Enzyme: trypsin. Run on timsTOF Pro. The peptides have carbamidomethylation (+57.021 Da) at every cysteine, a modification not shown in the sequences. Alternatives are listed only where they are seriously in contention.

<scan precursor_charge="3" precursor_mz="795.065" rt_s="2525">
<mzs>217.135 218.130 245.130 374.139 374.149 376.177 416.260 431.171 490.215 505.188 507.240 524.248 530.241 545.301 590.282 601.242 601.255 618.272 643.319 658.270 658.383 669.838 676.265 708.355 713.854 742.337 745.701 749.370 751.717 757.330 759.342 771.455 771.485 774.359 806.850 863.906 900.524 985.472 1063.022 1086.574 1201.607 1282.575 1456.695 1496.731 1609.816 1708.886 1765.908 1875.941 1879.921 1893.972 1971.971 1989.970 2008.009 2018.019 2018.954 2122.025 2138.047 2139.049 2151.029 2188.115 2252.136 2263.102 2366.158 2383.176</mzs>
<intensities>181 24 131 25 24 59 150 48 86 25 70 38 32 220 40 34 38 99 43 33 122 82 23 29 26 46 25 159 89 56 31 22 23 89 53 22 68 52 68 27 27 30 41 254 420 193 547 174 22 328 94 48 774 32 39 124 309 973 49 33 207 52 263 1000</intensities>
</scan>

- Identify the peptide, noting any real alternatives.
  MLMNQGVIASHDGEEILEGLAR
Chance of being right: 0.99
Lower-ranked matches: none close

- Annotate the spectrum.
  416.260 is y4; 545.301 is y5 +E; 658.383 is y6 +L; 771.485 is y7 +I; 900.524 is y8 +E; 1086.574 is y10 +GE; 1201.607 is y11 +D; 669.838 is y12^2 +H; 1496.731 is y14 +AS; 1609.816 is y15 +I; 1708.886 is y16 +V; 1765.908 is y17 +G; 1893.972 is y18 +Q; 2008.009 is y19 +N; 2139.049 is y20 +M; 2252.136 is y21 +L; 245.130 is b2 +ML; 376.177 is b3 +M; 490.215 is b4 +N; 618.272 is b5 +Q; 774.359 is b7 +GV; 742.337 is b14^2; 806.850 is b15^2 +E; 2138.047 is b20; 1875.941 is y18-18; 1989.970 is y19-18; 2122.025 is y20-17; 601.242 is b5-17; 658.270 is b6-17; 757.330 is b7-17; 217.135 is a2; 590.282 is a5; 2383.176 is prec; 374.149 is int MNQ; 431.171 is int MNQG

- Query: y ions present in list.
  y4, y5, y6, y7, y8, y10, y11, y12, y14, y15, y16, y17, y18, y19, y20 and y21.

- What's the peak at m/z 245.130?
  m/z 245.130 is b2: the first 2 residues (ML), charge 1+.

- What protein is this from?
  Argininosuccinate lyase (argH, Q9A683), residues 41 to 62.

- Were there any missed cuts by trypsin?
  No.